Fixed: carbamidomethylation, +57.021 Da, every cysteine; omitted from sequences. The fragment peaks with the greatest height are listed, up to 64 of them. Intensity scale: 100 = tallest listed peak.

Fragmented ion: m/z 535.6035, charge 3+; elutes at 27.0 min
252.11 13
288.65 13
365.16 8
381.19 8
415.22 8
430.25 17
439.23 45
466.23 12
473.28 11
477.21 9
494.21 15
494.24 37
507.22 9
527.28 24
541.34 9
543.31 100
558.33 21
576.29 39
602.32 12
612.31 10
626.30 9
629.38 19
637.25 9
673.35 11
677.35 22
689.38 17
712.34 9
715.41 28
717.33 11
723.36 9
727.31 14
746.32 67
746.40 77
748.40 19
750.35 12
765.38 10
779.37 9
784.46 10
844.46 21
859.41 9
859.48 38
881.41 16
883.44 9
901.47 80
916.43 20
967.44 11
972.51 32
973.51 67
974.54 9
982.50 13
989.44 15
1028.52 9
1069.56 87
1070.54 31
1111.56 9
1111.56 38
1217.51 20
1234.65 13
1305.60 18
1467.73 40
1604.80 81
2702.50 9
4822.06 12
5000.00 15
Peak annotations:
y3+ 439.23
y4+ 576.29
y4++ 288.65
y5+ 689.38
y6+ 746.40
y7+ 859.48
y7++ 430.25
y9+ 1111.56
y11++ 677.35
y12+ 1467.73
b2+ 252.11
b4+ 494.24
b6+ 746.32
b7+ 859.41
b8+ 916.43
b4-NH3+ 477.21
parent+ 1604.80
Proposed peptide: HNLEHDLGLHTYR (50%); alternatively HNIEHDLGLHTYR (50%)
Measured neutral mass: 1603.789 Da

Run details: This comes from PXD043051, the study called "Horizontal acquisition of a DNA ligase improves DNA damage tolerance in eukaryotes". The specimen is from Adineta vaga. Sample conditions: material: whole animal soluble protein extract. Digestion enzyme: trypsin. MS instrument: timsTOF Pro.